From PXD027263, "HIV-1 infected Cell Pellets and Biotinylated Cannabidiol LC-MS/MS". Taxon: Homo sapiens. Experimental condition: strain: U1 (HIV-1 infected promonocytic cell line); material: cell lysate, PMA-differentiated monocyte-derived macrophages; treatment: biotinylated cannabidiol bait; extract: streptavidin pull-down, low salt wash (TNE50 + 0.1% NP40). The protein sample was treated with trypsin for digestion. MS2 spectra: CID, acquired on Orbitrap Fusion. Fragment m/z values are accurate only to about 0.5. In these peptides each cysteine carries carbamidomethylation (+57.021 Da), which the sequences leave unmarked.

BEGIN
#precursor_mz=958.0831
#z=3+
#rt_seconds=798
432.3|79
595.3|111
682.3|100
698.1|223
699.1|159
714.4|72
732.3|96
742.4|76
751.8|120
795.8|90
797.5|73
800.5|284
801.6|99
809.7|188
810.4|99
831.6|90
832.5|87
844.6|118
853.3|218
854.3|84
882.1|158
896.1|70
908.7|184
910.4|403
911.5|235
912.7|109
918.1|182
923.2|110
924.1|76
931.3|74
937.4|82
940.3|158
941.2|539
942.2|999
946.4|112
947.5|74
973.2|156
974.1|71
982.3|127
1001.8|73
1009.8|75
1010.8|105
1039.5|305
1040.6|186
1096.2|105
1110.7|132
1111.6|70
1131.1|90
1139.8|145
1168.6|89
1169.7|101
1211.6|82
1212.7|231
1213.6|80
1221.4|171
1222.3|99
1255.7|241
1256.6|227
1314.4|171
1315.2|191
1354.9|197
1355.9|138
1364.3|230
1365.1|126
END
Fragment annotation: y4 (432.3); y5 (595.3); y6 (682.3); y8 (853.3); y9 (910.4); y10 (1039.5); y11 (1168.6); y12 (1255.7); y15(2+) (831.6); y16(2+) (882.1); y24(3+) (896.1); b10 (1110.7); b11 (1211.6); b14(2+) (809.7); b17(2+) (982.3); b18(2+) (1010.8); b20(2+) (1096.2); b21(2+) (1139.8); b22(2+) (1221.4); b24(2+) (1314.4); y14-H2O(2+) (742.4); b14-H2O(2+) (800.5); y8 M+1 (854.3); y9 M+1 (911.5); y10 M+1 (1040.6); b10 M+1 (1111.6); y12 M+1 (1256.6)
Peptide matches:
1) SVTREDTGTYTCM[+15.9949]VSEEGGNSYGEVK - 0.99
Molecular formula: C116H182N32O49S2; Calculated mass: 2871.2175 Da; Mass error: +3.5 ppm; Matched intensity: 42%; Bond coverage: 12 of 25; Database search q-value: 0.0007; Protein's organism: Homo sapiens; Stretches of unproven order: S1-V2, T3-Y10, C12-V14, G19-N20, G23-E24, V25-K26